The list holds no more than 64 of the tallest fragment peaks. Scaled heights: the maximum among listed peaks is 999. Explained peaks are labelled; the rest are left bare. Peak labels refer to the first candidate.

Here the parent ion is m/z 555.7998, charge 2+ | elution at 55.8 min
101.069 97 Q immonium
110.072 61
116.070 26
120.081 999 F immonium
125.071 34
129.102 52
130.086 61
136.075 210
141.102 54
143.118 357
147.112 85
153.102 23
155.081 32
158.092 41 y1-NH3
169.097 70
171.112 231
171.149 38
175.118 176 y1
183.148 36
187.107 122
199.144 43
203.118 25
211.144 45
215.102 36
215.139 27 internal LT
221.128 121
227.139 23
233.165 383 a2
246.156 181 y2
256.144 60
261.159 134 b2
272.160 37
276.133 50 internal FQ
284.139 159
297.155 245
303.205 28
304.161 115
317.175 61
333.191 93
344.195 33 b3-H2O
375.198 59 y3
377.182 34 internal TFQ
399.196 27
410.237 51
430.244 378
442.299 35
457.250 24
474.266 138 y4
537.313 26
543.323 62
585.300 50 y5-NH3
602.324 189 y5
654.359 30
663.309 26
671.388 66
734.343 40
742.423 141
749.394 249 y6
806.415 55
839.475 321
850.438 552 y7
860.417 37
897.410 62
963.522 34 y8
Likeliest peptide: FLTFQVEAR
Est. probability: 99%
Molecular formula: C52H79N13O14
Explained intensity: 46%
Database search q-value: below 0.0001
Apparently also in the isolation window: GLTPAQLPWK (2+, m/z 555.82): 147.112 = y1 | 171.112 = b2 | 272.160 = b3 | 333.191 = y2 | 430.244 = y3 | 543.323 = y4 | 671.388 = y5 | 742.423 = y6 | 839.475 = y7

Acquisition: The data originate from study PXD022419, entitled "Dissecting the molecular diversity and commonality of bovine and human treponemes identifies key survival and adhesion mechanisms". Sample conditions: material: cell pellet. Proteolysis: trypsin. Acquired on Q Exactive.